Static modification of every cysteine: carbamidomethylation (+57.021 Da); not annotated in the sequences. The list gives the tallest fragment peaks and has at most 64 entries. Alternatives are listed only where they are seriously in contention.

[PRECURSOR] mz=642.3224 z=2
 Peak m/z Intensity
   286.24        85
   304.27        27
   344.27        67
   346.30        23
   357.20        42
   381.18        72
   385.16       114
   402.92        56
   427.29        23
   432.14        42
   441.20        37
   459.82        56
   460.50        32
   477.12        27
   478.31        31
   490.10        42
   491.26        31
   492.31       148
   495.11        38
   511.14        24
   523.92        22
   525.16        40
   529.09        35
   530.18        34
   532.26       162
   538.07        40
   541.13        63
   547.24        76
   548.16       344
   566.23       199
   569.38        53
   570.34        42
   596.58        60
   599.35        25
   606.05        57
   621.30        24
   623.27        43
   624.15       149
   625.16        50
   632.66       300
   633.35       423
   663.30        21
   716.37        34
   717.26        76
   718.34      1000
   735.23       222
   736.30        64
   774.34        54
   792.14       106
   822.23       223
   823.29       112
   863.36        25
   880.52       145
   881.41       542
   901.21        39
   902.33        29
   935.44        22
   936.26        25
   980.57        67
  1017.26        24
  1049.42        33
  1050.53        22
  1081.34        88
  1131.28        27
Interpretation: MATVYPEPQNK(+6) (0.99)
Calculated mass: 1282.6323 Da
Mass error: -1.6 ppm
Cleavages seen: 6 of 10
Source protein: NADP-dependent malic enzyme (Me1, P06801)
Position in protein: 526-536
Taxon: Mus musculus
Order not fixed by the main ion series: M1-A2, P8-K11
Marked peaks: 492.31 y4, 621.30 y5, 718.34 y6, 881.41 y7, 980.57 y8, 1081.34 y9, 304.27 b3, 566.23 b5, 663.30 b6, 792.14 b7, 863.36 y7-H2O, 532.26 y9-H2O^2+, 286.24 b3-H2O, 385.16 b4-H2O, 548.16 b5-H2O, 774.34 b7-H2O, 633.35 parent-H2O^2+

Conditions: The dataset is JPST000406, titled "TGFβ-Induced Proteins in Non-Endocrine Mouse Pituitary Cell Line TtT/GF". Organism: Mus musculus. Peptides were produced with trypsin as the protease. Acquired on LTQ Orbitrap. MS2 resolution: low (0.5 m/z tolerance).